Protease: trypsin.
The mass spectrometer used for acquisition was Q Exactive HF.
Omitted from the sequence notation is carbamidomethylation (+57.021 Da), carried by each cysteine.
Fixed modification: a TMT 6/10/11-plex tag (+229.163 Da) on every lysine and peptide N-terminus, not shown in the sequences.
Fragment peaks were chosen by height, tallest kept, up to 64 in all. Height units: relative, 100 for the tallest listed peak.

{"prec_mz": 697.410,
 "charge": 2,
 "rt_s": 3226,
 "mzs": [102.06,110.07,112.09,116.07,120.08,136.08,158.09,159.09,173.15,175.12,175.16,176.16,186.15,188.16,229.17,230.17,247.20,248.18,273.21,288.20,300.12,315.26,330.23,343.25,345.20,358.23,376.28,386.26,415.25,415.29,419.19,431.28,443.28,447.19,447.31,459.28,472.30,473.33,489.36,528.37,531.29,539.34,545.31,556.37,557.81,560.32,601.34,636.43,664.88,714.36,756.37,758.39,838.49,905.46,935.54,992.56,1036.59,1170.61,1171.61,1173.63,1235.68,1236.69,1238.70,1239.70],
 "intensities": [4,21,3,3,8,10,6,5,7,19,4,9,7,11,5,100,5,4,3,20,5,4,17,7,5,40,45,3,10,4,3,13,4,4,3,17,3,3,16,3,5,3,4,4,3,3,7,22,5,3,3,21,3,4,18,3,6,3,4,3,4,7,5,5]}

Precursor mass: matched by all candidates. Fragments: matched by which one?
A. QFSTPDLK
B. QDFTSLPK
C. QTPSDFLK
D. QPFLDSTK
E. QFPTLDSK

C; QTPSDFLK.

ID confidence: 99%
Interpreted peaks: {"376.28": "y1", "489.36": "y2", "636.43": "y3", "838.49": "y5", "935.54": "y6", "1036.59": "y7", "358.23": "b1", "459.28": "b2", "758.39": "b5", "905.46": "b6", "330.23": "a1", "431.28": "a2", "300.12": "PSD internal", "447.19": "PSDF internal", "120.08": "imm. F", "230.17": "tag ion"}